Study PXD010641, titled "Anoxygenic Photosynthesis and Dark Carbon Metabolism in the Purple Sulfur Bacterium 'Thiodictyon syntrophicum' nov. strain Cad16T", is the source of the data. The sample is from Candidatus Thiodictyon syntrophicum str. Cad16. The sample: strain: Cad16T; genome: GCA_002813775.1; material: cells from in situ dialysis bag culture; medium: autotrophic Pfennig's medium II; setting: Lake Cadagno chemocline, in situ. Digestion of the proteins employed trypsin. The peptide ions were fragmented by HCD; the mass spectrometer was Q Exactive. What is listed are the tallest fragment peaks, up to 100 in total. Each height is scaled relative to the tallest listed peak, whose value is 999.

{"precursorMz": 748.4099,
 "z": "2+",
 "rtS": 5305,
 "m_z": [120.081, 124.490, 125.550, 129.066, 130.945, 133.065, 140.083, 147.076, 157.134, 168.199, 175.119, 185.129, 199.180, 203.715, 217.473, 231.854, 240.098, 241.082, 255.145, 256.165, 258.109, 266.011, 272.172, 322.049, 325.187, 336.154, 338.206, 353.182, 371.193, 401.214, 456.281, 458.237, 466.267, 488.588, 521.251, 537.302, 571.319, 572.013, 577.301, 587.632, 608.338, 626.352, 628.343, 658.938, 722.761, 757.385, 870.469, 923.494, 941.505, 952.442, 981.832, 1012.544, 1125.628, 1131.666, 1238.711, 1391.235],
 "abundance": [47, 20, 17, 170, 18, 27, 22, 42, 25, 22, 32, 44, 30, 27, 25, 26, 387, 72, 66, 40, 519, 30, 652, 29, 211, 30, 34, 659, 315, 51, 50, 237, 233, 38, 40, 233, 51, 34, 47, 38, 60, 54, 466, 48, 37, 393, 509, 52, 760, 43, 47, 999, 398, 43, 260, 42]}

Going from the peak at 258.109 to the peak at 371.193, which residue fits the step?
Peak-to-peak difference 113.084; matches leucine or isoleucine (L/I), residue mass 113.084.

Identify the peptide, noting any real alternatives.
EQLLAALEGLGEPR
P(correct): 99%
Other possibilities: none close

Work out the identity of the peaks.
[(157.134, "internal LA-CO"), (175.119, "y1"), (185.129, "internal LA"), (240.098, "b2-H2O"), (241.082, "b2-NH3"), (255.145, "y2-NH3"), (256.165, "internal LAA"), (258.109, "b2"), (272.172, "y2"), (353.182, "b3-H2O"), (371.193, "b3"), (401.214, "y3"), (458.237, "y4"), (466.267, "b4-H2O"), (537.302, "b5-H2O"), (571.319, "y5"), (608.338, "b6-H2O"), (626.352, "b6"), (628.343, "y6"), (757.385, "y7"), (870.469, "y8"), (923.494, "y9-H2O"), (941.505, "y9"), (1012.544, "y10"), (1125.628, "y11"), (1238.711, "y12")]

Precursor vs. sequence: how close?
Computed m/z 748.4094, giving +0.7 ppm error.

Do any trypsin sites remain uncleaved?
No missed cleavages.

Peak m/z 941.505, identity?
The ion observed at m/z 941.505 is y9. It represents the last 9 residues (ALEGLGEPR), charge 1+.

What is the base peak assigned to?
m/z 1012.544 represents y10, namely the last 10 residues (AALEGLGEPR), charge 1+.